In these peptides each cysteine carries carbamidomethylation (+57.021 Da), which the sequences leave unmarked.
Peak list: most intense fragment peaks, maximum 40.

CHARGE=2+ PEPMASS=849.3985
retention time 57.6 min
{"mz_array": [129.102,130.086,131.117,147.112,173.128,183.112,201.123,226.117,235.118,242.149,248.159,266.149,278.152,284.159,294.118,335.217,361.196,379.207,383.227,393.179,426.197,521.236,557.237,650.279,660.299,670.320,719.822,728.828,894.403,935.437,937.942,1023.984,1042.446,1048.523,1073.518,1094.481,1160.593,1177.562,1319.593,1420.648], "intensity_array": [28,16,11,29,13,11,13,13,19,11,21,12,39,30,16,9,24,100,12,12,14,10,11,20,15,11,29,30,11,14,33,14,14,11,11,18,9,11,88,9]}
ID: LQHPQAEMIEQDMK
How sure: 90%
Chemical formula: C71H116N20O24S2; Protein: Periplakin (PPL, A0A671V0I1); Location: 91-104; Observed mass: 1696.782 Da; Order not shown by the fragments: L1-Q2, P4-Q5, A6-E7
What each peak is: 147.112 is y(1), 278.152 is y(2), 393.179 is y(3), 521.236 is y(4), 650.279 is y(5), 894.403 is y(7), 1094.481 is y(9), 1319.593 is y(11), 660.299 is y(11)^2, 728.828 is y(12)^2, 242.149 is b(2), 379.207 is b(3), 935.437 is b(8), 1048.523 is b(9), 1177.562 is b(10), 1420.648 is b(12), 129.102 is y(1)-H2O, 130.086 is y(1)-NH3, 719.822 is y(12)-H2O^2, 361.196 is b(3)-H2O, 226.117 is internal PQ, 235.118 is internal HP, 426.197 is internal PQAE, 557.237 is internal PQAEM, 670.320 is internal PQAEMI

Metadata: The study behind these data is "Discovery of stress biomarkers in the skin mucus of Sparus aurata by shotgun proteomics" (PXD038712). Sample from Sparus aurata. The sample: material: skin mucus; treatment: hypoxia. Proteins were digested with trypsin. Acquired on Q Exactive.